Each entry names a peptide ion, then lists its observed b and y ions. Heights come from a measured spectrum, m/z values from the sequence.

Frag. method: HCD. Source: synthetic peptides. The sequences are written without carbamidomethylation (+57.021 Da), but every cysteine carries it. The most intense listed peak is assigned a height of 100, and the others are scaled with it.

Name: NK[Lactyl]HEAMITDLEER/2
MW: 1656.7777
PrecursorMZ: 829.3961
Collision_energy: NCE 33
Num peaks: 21
175.119 22 y1
304.162 30 y2
315.166 27 b2
433.204 5 y3
452.225 31 b3
546.288 39 y4
581.268 22 b4
652.305 16 b5
661.315 10 y5
672.317 55 y11++
762.363 30 y6
772.375 10 y12++
783.345 15 b6
875.447 35 y7
896.429 7 b7
1006.487 44 y8
1077.525 100 y9
1112.504 4 b9
1206.567 96 y10
1343.626 56 y11
1354.631 2 b11

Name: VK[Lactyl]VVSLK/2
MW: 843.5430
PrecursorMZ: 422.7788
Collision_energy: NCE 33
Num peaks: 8
147.113 86 y1
260.197 5 y2
300.192 34 b2
347.229 16 y3
373.245 37 y6++
399.260 9 b3
446.297 71 y4
745.482 100 y6

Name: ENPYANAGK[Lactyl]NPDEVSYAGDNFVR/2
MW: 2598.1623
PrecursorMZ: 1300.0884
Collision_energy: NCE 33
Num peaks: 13
175.119 23 y1
244.093 25 b2
504.209 17 b4
535.299 66 y4
707.347 33 y6
778.384 23 y7
941.448 14 y8
1028.480 54 y9
1127.548 24 y10
1256.591 32 y11
1468.670 100 y13
1582.713 23 y14
1839.851 18 y16

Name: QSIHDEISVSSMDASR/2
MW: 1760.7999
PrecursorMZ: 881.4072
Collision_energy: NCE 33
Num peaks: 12
175.119 100 y1
216.098 11 b2
333.188 24 y3
448.215 14 y4
717.320 24 y13++
753.320 16 y7
852.388 15 y8
939.420 54 y9
1052.504 24 y10
1181.547 42 y11
1296.574 36 y12
1433.633 20 y13

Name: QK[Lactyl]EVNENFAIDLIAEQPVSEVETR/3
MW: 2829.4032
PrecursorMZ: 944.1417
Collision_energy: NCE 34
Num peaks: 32
175.119 16 y1
276.167 14 y2
329.182 5 b2
400.693 5 b6++
405.209 6 y3
457.714 13 b7++
458.225 5 b3
504.278 9 y4
531.249 36 b8++
557.293 8 b4
566.767 24 b9++
623.309 7 b10++
633.320 3 y5
671.336 9 b5
680.823 2 b11++
720.352 14 y6
800.378 9 b6
819.421 5 y7
914.421 29 b7
916.473 100 y8
1044.532 20 y9
1061.490 8 b8
1132.527 15 b9
1173.575 36 y10
1244.612 56 y11
1245.611 32 b10
1357.696 15 y12
1360.638 11 b11
1470.780 3 y13
1473.722 2 b12
1585.807 6 y14
1586.806 6 b13

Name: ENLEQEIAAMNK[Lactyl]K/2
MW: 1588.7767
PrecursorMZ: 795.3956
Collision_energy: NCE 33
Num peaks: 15
147.113 38 y1
244.093 100 b2
347.229 38 y2
357.177 22 b3
461.272 48 y3
486.219 11 b4
592.312 43 y4
663.349 62 y5
722.343 8 b12++
734.387 80 y6
847.471 51 y7
976.513 52 y8
1104.572 39 y9
1233.614 33 y10
1346.698 11 y11

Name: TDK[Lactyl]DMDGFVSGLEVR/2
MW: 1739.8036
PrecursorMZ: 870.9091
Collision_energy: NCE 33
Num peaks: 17
175.119 41 y1
217.082 11 b2
274.187 32 y2
403.230 14 y3
417.198 32 b3
532.225 34 b4
573.336 26 y5
660.367 57 y6
663.265 6 b5
759.436 51 y7
906.504 21 y8
963.526 100 y9
982.382 4 b8
1078.553 74 y10
1209.593 52 y11
1324.620 65 y12
1524.736 7 y13